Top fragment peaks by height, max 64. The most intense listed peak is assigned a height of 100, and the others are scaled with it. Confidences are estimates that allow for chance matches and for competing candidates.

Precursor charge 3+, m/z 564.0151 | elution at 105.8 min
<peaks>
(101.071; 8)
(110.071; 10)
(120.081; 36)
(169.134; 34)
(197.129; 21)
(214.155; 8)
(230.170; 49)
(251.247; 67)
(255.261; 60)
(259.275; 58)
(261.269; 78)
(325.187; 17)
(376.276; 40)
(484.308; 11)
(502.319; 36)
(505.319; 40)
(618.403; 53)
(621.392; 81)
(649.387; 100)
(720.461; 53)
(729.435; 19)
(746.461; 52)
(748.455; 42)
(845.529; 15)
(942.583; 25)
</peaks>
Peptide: K(tmt)GSFVPVQLEK(tmt)
ID confidence: 65%
Next best: (tmt)-KGSFVPVQLEK(tmt) (35%)
The doubt is over which residue is modified.
From protein: LIM zinc-binding domain-containing protein (MGAL_10B005440, A0A8B6GV25)
What each peak is for the first candidate: 101.071 = immonium Q, 120.081 = immonium F, 169.134 = int(VP-28), 197.129 = int(VP), 230.170 = intact tag, 325.187 = int(PVQ), 376.276 = y1, 484.308 = b3-18, 502.319 = b3, 505.319 = y2, 618.403 = y3, 621.392 = a4, 649.387 = b4, 720.461 = a5, 729.435 = y4-17, 746.461 = y4, 748.455 = b5, 845.529 = y5, 942.583 = y6

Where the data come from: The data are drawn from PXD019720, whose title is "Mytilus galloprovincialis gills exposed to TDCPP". Sample source (organism): Mytilus galloprovincialis. The sample: run type: fraction series; material: gills; mixed conditions: control, solvent control (acetone) and TDCPP 10 µg/L at 7 and 28 days; extract: high pH reversed-phase peptide fraction; fraction: fraction 6. Enzyme: trypsin. Instrument: LTQ Orbitrap Elite.